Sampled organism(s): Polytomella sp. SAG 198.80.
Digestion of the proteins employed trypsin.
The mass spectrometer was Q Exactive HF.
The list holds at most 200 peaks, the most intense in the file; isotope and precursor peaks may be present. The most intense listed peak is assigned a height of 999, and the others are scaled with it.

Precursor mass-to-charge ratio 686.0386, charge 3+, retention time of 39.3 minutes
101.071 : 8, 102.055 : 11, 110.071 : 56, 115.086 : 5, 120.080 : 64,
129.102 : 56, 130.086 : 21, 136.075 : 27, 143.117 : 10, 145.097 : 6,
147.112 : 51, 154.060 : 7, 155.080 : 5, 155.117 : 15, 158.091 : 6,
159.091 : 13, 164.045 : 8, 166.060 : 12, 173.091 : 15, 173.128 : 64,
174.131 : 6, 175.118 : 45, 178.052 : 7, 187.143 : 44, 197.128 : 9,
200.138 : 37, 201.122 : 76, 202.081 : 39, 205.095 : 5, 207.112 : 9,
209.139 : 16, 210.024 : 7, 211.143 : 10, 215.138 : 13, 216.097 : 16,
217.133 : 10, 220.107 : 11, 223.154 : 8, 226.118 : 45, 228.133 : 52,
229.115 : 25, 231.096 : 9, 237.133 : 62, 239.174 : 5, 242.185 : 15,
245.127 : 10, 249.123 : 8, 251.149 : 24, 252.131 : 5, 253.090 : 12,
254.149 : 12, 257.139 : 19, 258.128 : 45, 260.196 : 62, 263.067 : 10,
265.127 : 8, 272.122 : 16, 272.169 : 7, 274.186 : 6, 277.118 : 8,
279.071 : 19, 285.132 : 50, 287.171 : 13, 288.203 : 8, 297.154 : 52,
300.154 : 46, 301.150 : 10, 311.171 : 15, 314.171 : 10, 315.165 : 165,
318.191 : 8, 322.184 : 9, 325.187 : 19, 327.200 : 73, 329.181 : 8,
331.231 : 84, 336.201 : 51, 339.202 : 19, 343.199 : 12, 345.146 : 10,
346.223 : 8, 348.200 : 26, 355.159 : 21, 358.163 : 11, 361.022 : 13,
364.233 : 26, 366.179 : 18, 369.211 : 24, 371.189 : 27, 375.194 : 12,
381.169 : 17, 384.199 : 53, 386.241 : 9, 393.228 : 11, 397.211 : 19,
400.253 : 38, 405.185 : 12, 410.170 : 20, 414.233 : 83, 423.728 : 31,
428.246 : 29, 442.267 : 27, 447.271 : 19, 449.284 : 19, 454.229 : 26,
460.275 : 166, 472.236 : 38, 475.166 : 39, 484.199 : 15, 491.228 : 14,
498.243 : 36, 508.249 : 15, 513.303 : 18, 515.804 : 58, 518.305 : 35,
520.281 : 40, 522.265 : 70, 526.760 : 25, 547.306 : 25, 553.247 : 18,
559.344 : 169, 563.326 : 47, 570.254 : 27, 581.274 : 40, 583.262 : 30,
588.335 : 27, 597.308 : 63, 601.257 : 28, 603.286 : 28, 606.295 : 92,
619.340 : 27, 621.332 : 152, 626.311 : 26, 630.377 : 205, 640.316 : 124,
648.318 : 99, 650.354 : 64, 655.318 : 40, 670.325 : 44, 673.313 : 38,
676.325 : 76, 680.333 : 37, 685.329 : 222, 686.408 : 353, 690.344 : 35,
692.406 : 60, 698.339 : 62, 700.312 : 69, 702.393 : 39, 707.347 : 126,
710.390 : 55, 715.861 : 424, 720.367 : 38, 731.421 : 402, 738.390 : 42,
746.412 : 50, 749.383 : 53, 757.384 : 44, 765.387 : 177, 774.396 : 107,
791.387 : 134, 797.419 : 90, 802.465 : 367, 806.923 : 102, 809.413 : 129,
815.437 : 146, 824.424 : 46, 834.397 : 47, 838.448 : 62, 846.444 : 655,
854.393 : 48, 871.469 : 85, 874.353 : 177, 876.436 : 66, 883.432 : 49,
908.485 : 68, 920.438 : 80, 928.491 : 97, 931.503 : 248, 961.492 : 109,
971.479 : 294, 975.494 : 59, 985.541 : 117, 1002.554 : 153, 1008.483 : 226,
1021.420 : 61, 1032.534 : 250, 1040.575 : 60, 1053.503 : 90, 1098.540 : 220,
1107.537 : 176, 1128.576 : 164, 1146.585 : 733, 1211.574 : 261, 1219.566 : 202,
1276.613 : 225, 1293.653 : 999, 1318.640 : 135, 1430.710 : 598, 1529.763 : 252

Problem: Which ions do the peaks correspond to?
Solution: immonium E 102.055, immonium H 110.071, immonium F 120.080, y1-H2O 129.102, y1-NH3 130.086, AT-CO internal 145.097, y1 147.112, AT-H2O internal 155.080, AT internal 173.091, a2 173.128, a2 iso1 174.131, NL-CO internal 200.138, b2 201.122, SN internal 202.081, VH-CO internal 209.139, NT internal 216.097, NL internal 228.133, VE internal 229.115, TE internal 231.096, VH internal 237.133, y2-H2O 242.185, HF-CO internal 257.139, y2 260.196, HF internal 285.132, a3 287.171, b3-H2O 297.154, AVE internal 300.154, EAL internal 314.171, b3 315.165, NLV internal 327.200, y3 331.231, VVH internal 336.201, AVEA internal 371.189, VHF internal 384.199, y8-NH3 2+ 393.228, a4 400.253, SNLV internal 414.233, b4 428.246, y4-H2O 442.267, LVVH internal 449.284, y4 460.275, VHFN internal 498.243, y5 559.344, y6 630.377, y13-NH3 2+ 707.347, y13 2+ 715.861, y7 731.421, b7-NH3 746.412, b14 2+ 749.383, y14 2+ 765.387, y8 802.465, y16 2+ 871.469, y17 2+ 928.491, y9 931.503, y10 1032.534, y11-H2O 1128.576, y11 1146.585, y12-NH3 1276.613, y12 1293.653, y13 1430.710, y14 1529.763

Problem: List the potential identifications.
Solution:
#1 LSNLVVHFNTEATAVEALK	0.99

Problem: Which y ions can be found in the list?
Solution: y1, y2, y3, y4, y5, y6, y7, y8, y9, y10, y11, y12, y13, y14, y16 and y17.

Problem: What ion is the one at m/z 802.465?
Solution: Assignment for m/z 802.465: y8, i.e. the last 8 residues (ATAVEALK), charge 1+.